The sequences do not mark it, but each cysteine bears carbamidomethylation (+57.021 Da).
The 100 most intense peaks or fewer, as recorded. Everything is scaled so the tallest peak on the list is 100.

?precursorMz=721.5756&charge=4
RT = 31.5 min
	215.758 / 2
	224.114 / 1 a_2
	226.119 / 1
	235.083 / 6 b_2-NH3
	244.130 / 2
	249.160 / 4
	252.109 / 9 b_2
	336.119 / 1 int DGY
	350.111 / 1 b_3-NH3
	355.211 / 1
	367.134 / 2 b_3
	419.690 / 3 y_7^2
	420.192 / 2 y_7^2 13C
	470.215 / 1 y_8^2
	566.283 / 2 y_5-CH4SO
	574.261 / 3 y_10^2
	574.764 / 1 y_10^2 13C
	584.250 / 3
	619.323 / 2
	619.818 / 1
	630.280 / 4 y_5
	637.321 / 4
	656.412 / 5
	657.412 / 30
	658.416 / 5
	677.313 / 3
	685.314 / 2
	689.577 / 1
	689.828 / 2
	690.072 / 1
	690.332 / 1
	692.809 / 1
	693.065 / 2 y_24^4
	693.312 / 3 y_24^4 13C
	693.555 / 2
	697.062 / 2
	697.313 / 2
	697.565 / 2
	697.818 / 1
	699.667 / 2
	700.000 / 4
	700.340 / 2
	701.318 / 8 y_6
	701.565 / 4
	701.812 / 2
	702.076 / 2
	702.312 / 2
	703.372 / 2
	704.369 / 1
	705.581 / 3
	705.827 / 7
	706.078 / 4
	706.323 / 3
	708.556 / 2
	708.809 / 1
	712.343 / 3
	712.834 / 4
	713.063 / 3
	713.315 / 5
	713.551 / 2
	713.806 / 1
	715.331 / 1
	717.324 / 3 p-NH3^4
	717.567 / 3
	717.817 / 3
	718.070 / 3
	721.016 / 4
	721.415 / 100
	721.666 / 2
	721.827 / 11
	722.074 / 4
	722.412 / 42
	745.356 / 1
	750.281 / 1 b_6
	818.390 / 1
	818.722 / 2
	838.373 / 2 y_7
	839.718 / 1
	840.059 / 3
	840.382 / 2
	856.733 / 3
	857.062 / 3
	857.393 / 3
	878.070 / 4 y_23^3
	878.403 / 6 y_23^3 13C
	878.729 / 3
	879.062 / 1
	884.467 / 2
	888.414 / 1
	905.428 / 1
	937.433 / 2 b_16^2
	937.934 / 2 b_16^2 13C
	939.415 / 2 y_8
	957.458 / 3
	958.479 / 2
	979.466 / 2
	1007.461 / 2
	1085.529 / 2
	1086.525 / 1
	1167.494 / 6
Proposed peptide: NHDGYYLM(+15.99)VEAGRVDHATHAGNM(+15.99)HR
P(correct): 0.99
Modified residues: oxidation on M8 and oxidation on M23; Precursor mass error: +0.3 ppm; Intensity explained: 17%; Bonds covered: 10 of 24; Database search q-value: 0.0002; From protein: alkaline phosphatase (Esi_0002_0097, D7FQ12); Order not shown by the fragments: G4-Y6, L7-D15, G21-R25

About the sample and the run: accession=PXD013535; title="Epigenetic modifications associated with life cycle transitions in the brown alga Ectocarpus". The biological source of the sample is Ectocarpus siliculosus. Conditions of this sample: strain: Ec32; material: histones from isolated nuclei; extract: acid-extracted histones, SDS-PAGE gel band, protease digest. The protein sample was treated with trypsin for digestion. Fragment spectra were generated by HCD and measured on Q Exactive HF-X.